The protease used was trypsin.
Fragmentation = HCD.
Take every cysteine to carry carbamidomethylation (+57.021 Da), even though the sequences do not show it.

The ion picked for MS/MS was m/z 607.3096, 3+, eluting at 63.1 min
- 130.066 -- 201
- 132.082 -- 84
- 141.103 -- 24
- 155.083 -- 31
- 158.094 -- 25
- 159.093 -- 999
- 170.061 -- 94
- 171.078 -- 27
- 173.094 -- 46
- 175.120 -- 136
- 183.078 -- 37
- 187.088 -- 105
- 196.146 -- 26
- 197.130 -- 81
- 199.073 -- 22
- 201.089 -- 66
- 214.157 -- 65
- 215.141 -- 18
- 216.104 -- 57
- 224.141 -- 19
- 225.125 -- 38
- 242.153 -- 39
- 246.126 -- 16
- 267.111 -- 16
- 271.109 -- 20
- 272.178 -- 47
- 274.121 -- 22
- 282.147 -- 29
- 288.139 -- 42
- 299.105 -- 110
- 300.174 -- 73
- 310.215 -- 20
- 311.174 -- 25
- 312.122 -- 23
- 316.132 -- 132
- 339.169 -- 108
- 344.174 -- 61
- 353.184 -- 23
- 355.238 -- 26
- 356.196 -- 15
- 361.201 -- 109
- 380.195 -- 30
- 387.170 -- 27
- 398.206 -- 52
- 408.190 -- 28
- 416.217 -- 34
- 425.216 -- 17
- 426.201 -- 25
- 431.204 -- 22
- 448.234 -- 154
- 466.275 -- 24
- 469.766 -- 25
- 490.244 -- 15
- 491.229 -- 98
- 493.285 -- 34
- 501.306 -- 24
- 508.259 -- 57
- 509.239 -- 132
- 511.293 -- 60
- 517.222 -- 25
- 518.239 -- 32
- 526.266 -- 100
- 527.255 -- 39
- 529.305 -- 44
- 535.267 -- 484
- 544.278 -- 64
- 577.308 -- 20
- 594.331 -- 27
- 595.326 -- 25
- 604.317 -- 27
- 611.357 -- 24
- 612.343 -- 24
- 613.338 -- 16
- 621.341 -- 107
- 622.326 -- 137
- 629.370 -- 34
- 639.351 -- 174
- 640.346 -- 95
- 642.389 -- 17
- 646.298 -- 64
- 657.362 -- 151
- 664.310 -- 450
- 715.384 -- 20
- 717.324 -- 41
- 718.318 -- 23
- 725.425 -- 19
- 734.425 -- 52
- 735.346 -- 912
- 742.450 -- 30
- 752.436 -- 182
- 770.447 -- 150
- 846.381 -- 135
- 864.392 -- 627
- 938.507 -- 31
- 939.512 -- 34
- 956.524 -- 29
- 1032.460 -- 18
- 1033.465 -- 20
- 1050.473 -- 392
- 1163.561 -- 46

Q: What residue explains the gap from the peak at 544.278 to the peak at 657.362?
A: Delta = 113.084; match: leucine or isoleucine (L/I) (residue mass 113.084).

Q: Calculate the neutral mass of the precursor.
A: First m/z − 1.00728, then × 3: 1818.907 Da.

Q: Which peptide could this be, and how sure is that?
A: QLGGSTLLWEAESSWR
Probability correct: 99%

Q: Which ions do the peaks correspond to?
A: y_1-NH3 = 158.094, imm W = 159.093, internal-EA-CO = 173.094, y_1 = 175.120, internal-EA-H2O = 183.078, internal-TL-H2O = 197.130, internal-EA = 201.089, a_2 = 214.157, internal-TL = 215.141, b_2-H2O = 224.141, b_2-NH3 = 225.125, b_2 = 242.153, internal-SW-CO = 246.126, internal-LW-CO = 272.178, internal-SW = 274.121, b_3-NH3 = 282.147, internal-WE-CO = 288.139, internal-LW = 300.174, internal-WE = 316.132, b_4-NH3 = 339.169, y_2-NH3 = 344.174, b_4 = 356.196, y_2 = 361.201, internal-WEA = 387.170, b_5-H2O = 425.216, b_5-NH3 = 426.201, y_3-NH3 = 431.204, y_3 = 448.234, y_8-NH3^2 = 517.222, y_4-NH3 = 518.239, b_6-H2O = 526.266, b_6-NH3 = 527.255, y_4 = 535.267, b_6 = 544.278, a_7 = 629.370, b_7-H2O = 639.351, y_5-H2O = 646.298, b_7 = 657.362, y_5 = 664.310, y_6-NH3 = 718.318, y_6 = 735.346, a_8 = 742.450, b_8-H2O = 752.436, b_8 = 770.447, y_7-H2O = 846.381, y_7 = 864.392, b_9 = 956.524, y_8-H2O = 1032.460, y_8-H2O 13C = 1033.465, y_8 = 1050.473, y_9 = 1163.561

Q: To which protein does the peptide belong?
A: Nodal homolog (NODAL, Q96S42), residues 206 to 221.

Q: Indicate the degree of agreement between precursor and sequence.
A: Calculated m/z 607.3040 implies an error of +9.3 ppm.

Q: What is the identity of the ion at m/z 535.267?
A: The peak at m/z 535.267 is y_4: the last 4 residues (SSWR), charge 1+.